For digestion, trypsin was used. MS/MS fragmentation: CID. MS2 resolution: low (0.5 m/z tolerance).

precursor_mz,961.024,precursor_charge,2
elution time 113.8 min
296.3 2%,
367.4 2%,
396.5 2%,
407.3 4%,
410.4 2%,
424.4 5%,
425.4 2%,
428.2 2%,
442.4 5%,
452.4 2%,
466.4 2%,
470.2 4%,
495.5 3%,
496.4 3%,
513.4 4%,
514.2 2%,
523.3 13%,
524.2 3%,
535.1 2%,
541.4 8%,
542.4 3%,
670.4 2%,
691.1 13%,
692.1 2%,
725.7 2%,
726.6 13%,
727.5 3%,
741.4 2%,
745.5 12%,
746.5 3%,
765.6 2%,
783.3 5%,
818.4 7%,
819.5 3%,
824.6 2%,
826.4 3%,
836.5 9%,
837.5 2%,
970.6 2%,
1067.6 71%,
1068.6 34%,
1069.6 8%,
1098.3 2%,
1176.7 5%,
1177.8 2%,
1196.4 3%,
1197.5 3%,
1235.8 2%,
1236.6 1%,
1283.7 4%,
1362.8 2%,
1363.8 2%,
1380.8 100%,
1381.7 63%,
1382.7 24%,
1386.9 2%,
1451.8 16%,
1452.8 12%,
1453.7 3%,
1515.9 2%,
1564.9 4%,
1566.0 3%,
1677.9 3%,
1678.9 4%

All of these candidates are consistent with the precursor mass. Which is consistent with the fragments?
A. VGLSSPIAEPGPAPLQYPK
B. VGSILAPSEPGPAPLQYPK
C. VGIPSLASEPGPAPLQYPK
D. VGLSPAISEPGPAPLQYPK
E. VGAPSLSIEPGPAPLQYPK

It is B, VGSILAPSEPGPAPLQYPK. How many b and y ions match? 16 for A, 19 for B, 13 for C, 14 for D and 10 for E.

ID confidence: 99%
Peak annotations: y3 (407.3), a5 (442.4), b5-H2O (452.4), a6 (513.4), b6-H2O (523.3), b6-H2O isotope (524.2), b6 (541.4), b6 isotope (542.4), y13++ (691.1), y14++ (726.6), y6 (745.5), y6 isotope (746.5), b9-H2O (836.5), y10 (1067.6), y10 isotope (1068.6), b13 (1176.7), b13 isotope (1177.8), y12 (1283.7), y13-NH3 (1363.8), y13 (1380.8), y13 isotope (1381.7), b15 (1386.9), y14 (1451.8), y14 isotope (1452.8), y15 (1564.9), y15 isotope (1566.0)